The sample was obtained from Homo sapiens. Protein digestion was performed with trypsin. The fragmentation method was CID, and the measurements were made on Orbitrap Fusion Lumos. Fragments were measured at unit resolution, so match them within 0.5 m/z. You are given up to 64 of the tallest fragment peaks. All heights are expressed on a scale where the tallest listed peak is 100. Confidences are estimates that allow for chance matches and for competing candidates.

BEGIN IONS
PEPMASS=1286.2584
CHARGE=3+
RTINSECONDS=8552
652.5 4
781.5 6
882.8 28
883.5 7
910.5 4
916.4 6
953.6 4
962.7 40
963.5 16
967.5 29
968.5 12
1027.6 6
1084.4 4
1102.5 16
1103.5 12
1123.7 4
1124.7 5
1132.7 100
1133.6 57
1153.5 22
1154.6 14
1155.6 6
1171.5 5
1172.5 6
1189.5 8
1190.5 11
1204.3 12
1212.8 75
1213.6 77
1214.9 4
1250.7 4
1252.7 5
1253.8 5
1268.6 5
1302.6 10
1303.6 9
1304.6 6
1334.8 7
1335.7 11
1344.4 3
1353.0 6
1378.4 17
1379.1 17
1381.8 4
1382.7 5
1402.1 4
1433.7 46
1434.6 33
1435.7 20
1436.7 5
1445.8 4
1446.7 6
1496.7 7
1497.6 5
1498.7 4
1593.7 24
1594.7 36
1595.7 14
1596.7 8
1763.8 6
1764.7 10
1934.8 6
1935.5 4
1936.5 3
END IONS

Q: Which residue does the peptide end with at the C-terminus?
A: Lysine, symbol K.

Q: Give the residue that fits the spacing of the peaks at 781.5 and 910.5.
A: gap=129.0; residue=glutamate (E); residue mass=129.0

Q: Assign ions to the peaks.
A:
y4	781.5
y5 +E	910.5
y6 +G	967.5
y7 +W	1153.5
y8 +V	1252.7
y9 +E	1381.8
y10 +D	1496.7
y13 +PGL	1763.8
y13²⁺	882.8
y14²⁺ +C[Carbamidomethyl]	962.7
y17²⁺ +PNE	1132.7
y18²⁺ +C[Carbamidomethyl]	1212.8
y20²⁺ +LM	1334.8
y21²⁺ +S	1378.4
y27²⁺	1764.7
b6	916.4
b7 +W	1102.5
b8 +S	1189.5
b9 +L	1302.6
b10 +M	1433.7
b11 +C[Carbamidomethyl]	1593.7
b17²⁺	1124.7
b22²⁺	1445.8
y14-H2O²⁺	953.6
y17-H2O²⁺	1123.7
b8-H2O	1171.5
y6 M+1	968.5
b7 M+1	1103.5
y7 M+1	1154.6
b9 M+1	1303.6
b10 M+1	1434.6
y10 M+1	1497.6

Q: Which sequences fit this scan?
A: [TMT6plex]-VETNQDWSLMC[Carbamidomethyl]PNEC[Carbamidomethyl]PGLDEVWGEEFEK[TMT6plex]
ID confidence: 0.99
Could also be: none

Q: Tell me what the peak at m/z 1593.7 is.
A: The peak at m/z 1593.7 is the ion b11, which here means the first 11 residues (VETNQDWSLMC), charge 1+.

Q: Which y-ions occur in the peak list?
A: y4, y5, y6, y7, y8, y9, y10, y13, y14, y17, y18, y20, y21 and y27.

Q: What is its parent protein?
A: Ribonucleoside-diphosphate reductase large subunit (RRM1, P23921), residues 342 to 369.